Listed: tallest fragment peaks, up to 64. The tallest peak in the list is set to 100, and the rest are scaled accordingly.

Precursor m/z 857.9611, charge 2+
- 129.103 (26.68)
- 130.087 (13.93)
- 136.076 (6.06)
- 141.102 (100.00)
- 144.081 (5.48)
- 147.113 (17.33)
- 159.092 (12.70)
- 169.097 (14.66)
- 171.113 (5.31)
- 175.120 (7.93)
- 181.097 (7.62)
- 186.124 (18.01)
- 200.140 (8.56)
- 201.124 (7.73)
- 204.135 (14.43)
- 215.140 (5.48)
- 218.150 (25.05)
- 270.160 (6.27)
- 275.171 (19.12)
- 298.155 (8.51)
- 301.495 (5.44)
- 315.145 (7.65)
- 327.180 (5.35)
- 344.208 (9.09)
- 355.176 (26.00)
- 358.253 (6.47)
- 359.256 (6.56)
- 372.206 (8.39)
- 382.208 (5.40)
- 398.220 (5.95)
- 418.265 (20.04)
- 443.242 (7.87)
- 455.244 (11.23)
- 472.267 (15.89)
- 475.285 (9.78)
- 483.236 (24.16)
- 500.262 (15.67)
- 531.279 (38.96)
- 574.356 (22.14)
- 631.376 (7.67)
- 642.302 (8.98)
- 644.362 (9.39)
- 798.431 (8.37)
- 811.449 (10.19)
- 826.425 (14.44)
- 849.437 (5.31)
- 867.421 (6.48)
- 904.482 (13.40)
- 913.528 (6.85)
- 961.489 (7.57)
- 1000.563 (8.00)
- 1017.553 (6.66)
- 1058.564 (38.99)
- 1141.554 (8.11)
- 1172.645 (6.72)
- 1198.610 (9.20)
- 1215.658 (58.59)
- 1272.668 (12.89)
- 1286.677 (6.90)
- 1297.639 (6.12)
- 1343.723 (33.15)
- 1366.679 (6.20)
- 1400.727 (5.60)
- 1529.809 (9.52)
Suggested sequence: (+57.02)-KWGAPTITNDGVSIAK 50% / K(+57.02)WGAPTITNDGVSIAK 35%
Source protein: Chaperonin GroEL (groL, A0ABY6I7C9)
Location: 42-57
Organism: Streptomyces peucetius
Observed mass: 1713.908 Da
Assignments (top candidate): 129.10 (y1-18); 130.09 (y1-17); 141.10 (internal AP-28); 147.11 (y1); 159.09 (imm W); 169.10 (internal AP); 186.12 (b1); 200.14 (y2-18); 201.12 (y2-17); 215.14 (internal TI); 218.15 (y2); 315.15 (internal WGA); 344.21 (a2); 355.18 (b2-17); 372.21 (b2); 418.27 (y4); 472.27 (a4); 483.24 (b4-17); 500.26 (b4); 574.36 (y6); 811.45 (b7); 849.44 (p-17^2); 904.48 (y9); 1017.55 (y10); 1141.55 (b10); 1198.61 (y12-17); 1215.66 (y12); 1286.68 (y13); 1297.64 (b12); 1343.72 (y14); 1366.68 (b13-18); 1529.81 (y15)

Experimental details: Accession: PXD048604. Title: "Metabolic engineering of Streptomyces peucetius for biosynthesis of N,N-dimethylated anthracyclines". The biological source of the sample is Streptomyces peucetius subsp. caesius. Enzyme: trypsin. The peptide ions were fragmented by HCD; the mass spectrometer was Q Exactive HF.